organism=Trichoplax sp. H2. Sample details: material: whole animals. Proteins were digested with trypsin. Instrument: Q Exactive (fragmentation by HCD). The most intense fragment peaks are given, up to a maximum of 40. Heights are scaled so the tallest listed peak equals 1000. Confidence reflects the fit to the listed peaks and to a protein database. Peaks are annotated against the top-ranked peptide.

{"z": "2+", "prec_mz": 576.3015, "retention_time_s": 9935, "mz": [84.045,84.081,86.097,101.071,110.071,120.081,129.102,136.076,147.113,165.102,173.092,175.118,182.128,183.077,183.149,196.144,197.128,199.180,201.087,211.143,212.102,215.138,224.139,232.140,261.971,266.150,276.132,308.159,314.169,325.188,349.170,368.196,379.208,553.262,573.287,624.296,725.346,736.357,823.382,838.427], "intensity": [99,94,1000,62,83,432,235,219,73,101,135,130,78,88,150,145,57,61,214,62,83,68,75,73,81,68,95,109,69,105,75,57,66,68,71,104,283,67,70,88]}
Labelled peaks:
mz,ion
86.097,L/I immonium
120.081,F immonium
725.346,y7
129.102,y1-H2O
201.087,b2
173.092,a2
624.296,y6
84.045,E-H2O immonium
276.132,internal AGF
84.081,K-NH3 immonium
838.427,y8
183.077,b2-H2O
349.170,y3
147.113,y1
314.169,b3
553.262,y5
215.138,internal LT
197.128,internal LT-H2O
Rank 1: EALLTAGFSDK (prob. 99%)
Modified residues: none
Chemical formula: C51H82N12O18
Precursor error: +1.3 ppm
Intensity explained: 62%
Backbone bonds with an ion: 7 of 10
Precursor neutral mass: 1150.588 Da
Further peaks fit a co-eluting peptide: NPIFQETASYGHFGR (3+, m/z 575.28): y1 175.118, b2 212.102, y2 232.140, b3 325.188, y3 379.208, y5 573.287, y7 823.382